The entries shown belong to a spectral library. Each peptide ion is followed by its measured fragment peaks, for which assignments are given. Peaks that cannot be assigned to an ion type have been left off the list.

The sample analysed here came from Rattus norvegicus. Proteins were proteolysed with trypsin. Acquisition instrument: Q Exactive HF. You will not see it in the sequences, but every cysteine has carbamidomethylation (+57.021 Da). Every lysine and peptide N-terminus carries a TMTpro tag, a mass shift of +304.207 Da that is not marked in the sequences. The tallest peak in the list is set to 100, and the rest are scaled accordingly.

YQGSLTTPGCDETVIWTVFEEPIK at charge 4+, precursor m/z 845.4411
> 120.081|13 <immonium F>
> 136.076|3 <immonium Y>
> 159.092|9 <immonium W>
> 173.129|3 <SL-28 internal>
> 201.123|3 <SL internal>
> 249.124|3 <FE-28 internal>
> 277.119|7 <FE internal>
> 305.215|4 <cleaved tag>
> 315.112|4 <PGC internal>
> 406.162|3 <FEE internal>
> 430.139|9 <PGCD internal>
> 451.320|38 <y(1)>
> 468.278|10 <b(1)>
> 559.182|8 <PGCDE internal>
> 564.404|10 <y(2)>
> 596.337|14 <b(2)>
> 653.359|15 <b(3)>
> 660.231|8 <PGCDET internal>
> 661.458|100 <y(3)>
> 712.396|7 <a(4)>
> 722.380|16 <b(4)-18>
> 740.391|38 <b(4)>
> 772.489|9 <y(4)-18>
> 790.500|15 <y(4)>
> 825.479|5 <a(5)>
> 835.465|6 <b(5)-18>
> 853.474|26 <b(5)>
> 901.533|3 <y(5)-18>
> 919.543|10 <y(5)>
> 936.511|24 <b(6)-18>
> 954.523|24 <b(6)>
> 1027.576|3 <a(7)>
> 1037.560|30 <b(7)-18>
> 1055.571|30 <b(7)>
> 1066.612|18 <y(6)>
> 1165.681|5 <y(7)>
> 1266.730|7 <y(8)>
> 1452.807|7 <y(9)>
> 1565.895|3 <y(10)>
Estimated probability: 99%

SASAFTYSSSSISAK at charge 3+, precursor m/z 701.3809
> 120.081|14 <immonium F>
> 136.076|45 <immonium Y>
> 175.071|3 <SS internal>
> 305.214|6 <cleaved tag>
> 451.320|58 <y(1)>
> 522.357|100 <y(2)>
> 550.315|6 <b(3)>
> 609.389|44 <y(3)>
> 722.473|9 <y(4)>
> 809.505|6 <y(5)>
> 851.458|40 <b(6)-18>
> 869.469|44 <b(6)>
> 1014.522|13 <b(7)-18>
> 1032.533|7 <b(7)>
> 1101.554|6 <b(8)-18>
> 1119.564|8 <b(8)>
> 1362.649|5 <b(11)-18>
Estimated probability: 99%

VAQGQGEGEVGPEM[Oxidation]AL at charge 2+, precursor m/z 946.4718
> 155.081|12 <GP internal>
> 187.071|4 <GE internal>
> 191.085|8 <M[Oxidation]A-28 internal>
> 219.080|11 <M[Oxidation]A internal>
> 227.103|15 <PE internal>
> 259.075|6 <EM[Oxidation]-18 internal>
> 277.085|9 <EM[Oxidation] internal>
> 284.124|22 <GPE internal>
> 305.214|8 <cleaved tag>
> 350.174|17 <y(3)>
> 374.138|24 <PEM[Oxidation] internal>
> 376.288|8 <a(1)>
> 404.283|35 <b(1)>
> 431.159|18 <GPEM[Oxidation] internal>
> 445.175|9 <PEM[Oxidation]A internal>
> 475.320|20 <b(2)>
> 512.271|9 <y(5)-64>
> 569.292|11 <y(6)-64>
> 576.270|22 <y(5)>
> 603.378|31 <b(3)>
> 633.291|27 <y(6)>
> 660.400|13 <b(4)>
> 732.359|7 <y(7)>
> 760.463|7 <a(5)>
> 788.458|38 <b(5)>
> 845.479|12 <b(6)>
> 914.473|5 <parent-64^2>
> 974.522|37 <b(7)>
> 1031.544|18 <b(8)>
> 1132.592|20 <a(9)>
> 1142.573|5 <b(9)-18>
> 1143.559|7 <b(9)-17>
> 1160.586|100 <b(9)>
> 1231.660|14 <a(10)>
> 1241.645|7 <b(10)-18>
> 1259.655|61 <b(10)>
> 1298.666|5 <b(11)-18>
> 1316.677|29 <b(11)>
Estimated probability: 99%